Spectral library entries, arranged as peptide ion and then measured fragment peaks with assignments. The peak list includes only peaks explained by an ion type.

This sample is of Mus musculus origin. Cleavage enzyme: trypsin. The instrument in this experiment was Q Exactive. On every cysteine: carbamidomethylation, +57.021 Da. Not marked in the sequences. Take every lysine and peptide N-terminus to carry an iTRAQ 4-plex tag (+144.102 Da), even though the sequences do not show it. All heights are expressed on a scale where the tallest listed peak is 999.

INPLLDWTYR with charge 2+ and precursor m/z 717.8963
136.0760=152 Y immonium / 145.1080=417 cleaved tag / 158.0920=74 y1-NH3 / 159.0920=111 W immonium
175.1190=396 y1 / 183.1490=77 internal PL-CO / 211.1440=95 internal PL / 212.1030=62 internal NP
230.1980=128 a1 / 258.1930=202 b1 / 321.1550=112 y2-NH3 / 324.2280=49 internal PLL
325.1870=98 internal NPL / 338.1820=77 y2 / 372.2360=212 b2 / 422.2030=65 y3-NH3
438.2720=47 internal NPLL / 439.2550=131 internal PLLD / 469.2890=85 b3 / 582.3730=107 b4
608.2830=72 y4-NH3 / 625.3090=999 y4 / 740.3360=159 y5 / 810.4840=111 b6
853.4190=171 y6 / 966.5020=96 y7 / 1046.5320=59 y8-NH3 / 1063.5570=764 y8
1160.5750=110 y9-NH3 / 1177.5990=583 y9
Chance of being right: 99%